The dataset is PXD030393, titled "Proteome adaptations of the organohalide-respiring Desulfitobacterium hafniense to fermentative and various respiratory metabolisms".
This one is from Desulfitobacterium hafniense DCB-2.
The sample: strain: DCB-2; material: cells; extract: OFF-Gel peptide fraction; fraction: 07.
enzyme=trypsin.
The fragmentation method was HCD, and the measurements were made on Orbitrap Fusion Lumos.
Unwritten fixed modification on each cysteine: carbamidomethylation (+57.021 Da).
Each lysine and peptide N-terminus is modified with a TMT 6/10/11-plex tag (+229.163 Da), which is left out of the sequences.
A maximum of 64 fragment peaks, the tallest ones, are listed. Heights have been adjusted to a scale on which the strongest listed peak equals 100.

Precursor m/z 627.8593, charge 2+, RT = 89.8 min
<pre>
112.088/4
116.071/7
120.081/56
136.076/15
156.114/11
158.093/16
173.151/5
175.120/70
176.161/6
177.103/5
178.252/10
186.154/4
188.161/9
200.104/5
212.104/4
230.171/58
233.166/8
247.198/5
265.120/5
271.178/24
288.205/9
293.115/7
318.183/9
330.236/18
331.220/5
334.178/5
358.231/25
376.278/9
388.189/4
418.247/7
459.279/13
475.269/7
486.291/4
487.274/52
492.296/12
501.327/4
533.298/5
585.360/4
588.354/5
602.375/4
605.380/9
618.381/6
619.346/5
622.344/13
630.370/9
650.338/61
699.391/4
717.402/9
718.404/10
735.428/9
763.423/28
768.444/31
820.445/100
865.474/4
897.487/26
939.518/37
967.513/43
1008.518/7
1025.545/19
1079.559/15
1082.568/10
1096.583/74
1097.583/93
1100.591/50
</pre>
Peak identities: imm. R-NH3 (112.088); imm. F (120.081); imm. Y (136.076); y1-NH3 (158.093); y1 (175.120); intact tag (230.171); internal-EY-CO (265.120); y2-NH3 (271.178); y2 (288.205); internal-EY (293.115); internal-LGF (318.183); a1 (330.236); internal-YLG (334.178); b1 (358.231); y3-NH3 (418.247); a2 (459.279); y4-NH3 (475.269); b2 (487.274); y4 (492.296); y5-NH3 (588.354); y5 (605.380); p-NH3++ (619.346); a3 (622.344); b3 (650.338); a4 (735.428); b4 (763.423); y6 (768.444); b5 (820.445); y7 (897.487); a6 (939.518); b6 (967.513)
Top candidate: QEYLGFIR, probability 99%
Modified residues: only the fixed ones; Explained intensity: 65%; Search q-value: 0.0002; Source protein: Uncharacterized protein (Dhaf_2753, B8FWG6); Position in protein: 35-42; Species: Desulfitobacterium hafniense; Neutral mass: 1253.704 Da; Stretches of unproven order: none